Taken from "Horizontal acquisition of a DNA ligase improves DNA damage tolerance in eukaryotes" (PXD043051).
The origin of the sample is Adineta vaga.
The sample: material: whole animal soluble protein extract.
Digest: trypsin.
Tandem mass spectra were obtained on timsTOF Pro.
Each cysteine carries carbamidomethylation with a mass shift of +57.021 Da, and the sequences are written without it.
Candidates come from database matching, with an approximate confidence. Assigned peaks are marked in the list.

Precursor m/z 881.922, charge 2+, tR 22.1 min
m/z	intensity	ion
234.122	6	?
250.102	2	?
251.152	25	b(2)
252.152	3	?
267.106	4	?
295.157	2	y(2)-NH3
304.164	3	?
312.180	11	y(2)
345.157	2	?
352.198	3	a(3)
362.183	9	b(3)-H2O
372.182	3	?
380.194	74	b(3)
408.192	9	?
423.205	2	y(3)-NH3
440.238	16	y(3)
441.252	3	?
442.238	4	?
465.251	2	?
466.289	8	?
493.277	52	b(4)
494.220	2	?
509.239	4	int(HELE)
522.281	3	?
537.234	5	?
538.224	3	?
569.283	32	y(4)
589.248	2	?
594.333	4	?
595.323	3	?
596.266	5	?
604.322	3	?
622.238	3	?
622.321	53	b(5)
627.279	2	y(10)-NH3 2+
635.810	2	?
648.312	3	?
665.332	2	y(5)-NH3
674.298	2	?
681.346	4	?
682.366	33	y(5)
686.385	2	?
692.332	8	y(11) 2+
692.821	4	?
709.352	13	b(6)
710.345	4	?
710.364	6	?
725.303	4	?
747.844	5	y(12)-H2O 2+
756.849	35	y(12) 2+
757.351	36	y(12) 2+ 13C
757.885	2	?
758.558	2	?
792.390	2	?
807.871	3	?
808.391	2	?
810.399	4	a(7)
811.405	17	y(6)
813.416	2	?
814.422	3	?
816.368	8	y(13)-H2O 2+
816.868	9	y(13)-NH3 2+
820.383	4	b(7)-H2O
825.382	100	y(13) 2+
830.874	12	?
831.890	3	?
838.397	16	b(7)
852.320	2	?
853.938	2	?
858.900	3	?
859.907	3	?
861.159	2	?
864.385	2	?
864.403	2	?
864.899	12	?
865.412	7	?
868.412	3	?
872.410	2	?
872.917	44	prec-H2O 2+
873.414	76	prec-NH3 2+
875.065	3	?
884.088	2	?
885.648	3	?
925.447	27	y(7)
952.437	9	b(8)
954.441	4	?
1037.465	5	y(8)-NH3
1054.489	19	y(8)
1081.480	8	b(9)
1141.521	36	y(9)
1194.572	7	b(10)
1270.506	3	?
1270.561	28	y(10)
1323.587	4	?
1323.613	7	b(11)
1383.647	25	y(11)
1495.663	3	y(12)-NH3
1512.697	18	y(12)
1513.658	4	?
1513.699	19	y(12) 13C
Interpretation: IHELESENELEQHR
Estimated confidence: confident
Formula: C73H115N23O28; Calculated mass: 1761.8282 Da; Share of listed intensity explained: 81%; Backbone bonds with an ion: 12 of 13; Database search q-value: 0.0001; Observed mass: 1761.829 Da; Residues whose order the peaks leave open: H13-R14